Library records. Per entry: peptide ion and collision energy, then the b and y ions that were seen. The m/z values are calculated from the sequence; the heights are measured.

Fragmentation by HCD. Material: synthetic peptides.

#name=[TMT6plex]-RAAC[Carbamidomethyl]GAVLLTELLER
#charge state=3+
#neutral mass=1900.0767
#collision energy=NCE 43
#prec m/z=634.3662
peak_mz  rel_int  ion
175.119  65.0  y1
193.639  5.0  b1^2
229.158  2.0  b2^2
264.676  3.0  b3^2
304.162  10.0  y2
344.692  7.0  b4^2
373.202  40.0  b5^2
386.271  5.0  b1
408.721  100.0  b6^2
417.246  14.0  y3
458.255  82.0  b7^2
514.797  51.0  b8^2
528.346  3.0  b3
530.330  36.0  y4
571.339  16.0  b9^2
621.863  8.0  b10^2
659.372  19.0  y5
686.384  7.0  b11^2
687.376  2.0  y12^2
688.376  2.0  b4
742.926  1.0  b12^2
745.398  12.0  b5
760.420  51.0  y6
816.435  35.0  b6
873.504  40.0  y7
915.503  21.0  b7
986.588  19.0  y8
1028.587  8.0  b8
1085.656  5.0  y9
1141.671  1.0  b9
1213.715  2.0  y11
1371.762  1.0  b11
$$$$

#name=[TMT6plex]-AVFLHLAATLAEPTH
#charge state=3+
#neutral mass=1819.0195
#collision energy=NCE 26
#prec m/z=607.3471
peak_mz  rel_int  ion
156.077  45.0  y1
257.124  3.0  y2
354.177  40.0  y3
399.247  100.0  b5^2
455.789  62.0  b6^2
483.220  9.0  y4
491.308  57.0  b7^2
526.826  45.0  b8^2
547.344  3.0  b3
554.257  23.0  y5
577.350  29.0  b9^2
580.807  8.0  y11^2
633.892  11.0  b10^2
660.428  36.0  b4
667.341  13.0  y6
669.411  22.0  b11^2
733.932  38.0  b12^2
768.389  19.0  y7
782.458  3.0  b13^2
797.487  7.0  b5
832.982  20.0  b14^2
839.426  26.0  y8
910.463  35.0  y9
1023.547  17.0  y10
$$$$

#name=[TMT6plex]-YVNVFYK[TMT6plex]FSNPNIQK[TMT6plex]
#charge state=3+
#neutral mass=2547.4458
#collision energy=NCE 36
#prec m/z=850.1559
peak_mz  rel_int  ion
376.276  44.4  y1
393.234  44.4  b1
414.761  5.6  y5^2
492.302  27.8  b2
504.334  38.9  y2
606.345  33.3  b3
617.418  16.7  y3
686.905  38.9  b7^2
705.413  33.3  b4
731.461  11.1  y4
760.439  22.2  b8^2
767.461  11.1  y9^2
803.955  22.2  b9^2
828.514  100.0  y5
848.993  11.1  y10^2
852.482  33.3  b5
860.977  61.1  b10^2
909.503  5.6  b11^2
922.527  22.2  y11^2
942.557  16.7  y6
966.525  27.8  b12^2
972.061  5.6  y12^2
1015.545  16.7  b6
1023.067  11.1  b13^2
1029.083  16.7  y13^2
1029.589  44.4  y7
1078.617  22.2  y14^2
1087.096  11.1  b14^2
1176.657  22.2  y8
$$$$